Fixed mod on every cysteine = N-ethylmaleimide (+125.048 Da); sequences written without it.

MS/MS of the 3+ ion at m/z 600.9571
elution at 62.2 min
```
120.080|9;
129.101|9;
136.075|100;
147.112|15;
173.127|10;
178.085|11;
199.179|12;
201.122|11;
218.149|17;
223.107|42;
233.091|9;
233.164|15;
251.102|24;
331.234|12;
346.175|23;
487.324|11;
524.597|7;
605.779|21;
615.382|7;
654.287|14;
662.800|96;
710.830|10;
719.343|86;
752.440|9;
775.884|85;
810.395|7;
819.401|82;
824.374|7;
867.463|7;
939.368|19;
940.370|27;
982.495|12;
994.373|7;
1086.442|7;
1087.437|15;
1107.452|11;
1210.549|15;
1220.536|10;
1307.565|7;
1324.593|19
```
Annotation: [(147.112, "y1 +K"), (218.149, "y2 +A"), (331.234, "y3 +L"), (487.324, "y5 +GV"), (615.382, "y6 +Q"), (752.440, "y7 +H"), (867.463, "y8 +D"), (982.495, "y9 +D"), (1210.549, "y10 +C"), (605.779, "y10^2+"), (1324.593, "y11 +N"), (662.800, "y11^2+"), (719.343, "y12^2+ +L"), (775.884, "y13^2+ +L"), (819.401, "y14^2+ +S"), (251.102, "b2 +YS"), (129.101, "y1-H2O"), (201.122, "y2-NH3"), (1307.565, "y11-NH3"), (654.287, "y11-NH3^2+"), (710.830, "y12-NH3^2+"), (810.395, "y14-H2O^2+"), (233.091, "b2-H2O"), (346.175, "b3-H2O"), (223.107, "a2"), (136.075, "immonium Y")]
Call: YSLLNCDDHQGVLAK (confidence 0.99)
Mods: only the fixed ones | Precursor error: -1.0 ppm | Bond coverage: 13 of 14 | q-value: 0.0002 | Neutral mass: 1799.849 Da | Order not shown by the fragments: G11-V12

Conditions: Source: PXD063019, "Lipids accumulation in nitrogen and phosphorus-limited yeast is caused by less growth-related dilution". Organisms in this study: Yarrowia lipolytica and Rhodotorula toruloides. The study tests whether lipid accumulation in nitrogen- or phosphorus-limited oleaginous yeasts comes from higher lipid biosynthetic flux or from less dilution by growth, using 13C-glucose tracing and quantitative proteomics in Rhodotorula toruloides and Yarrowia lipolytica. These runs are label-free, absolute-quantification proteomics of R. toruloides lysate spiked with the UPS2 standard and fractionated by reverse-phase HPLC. Conditions of this sample: strain: IFO0880; material: cells; method: label-free data-dependent acquisition, Orbitrap Fusion Lumos. Proteins were proteolysed with trypsin. Ions fragmented via HCD.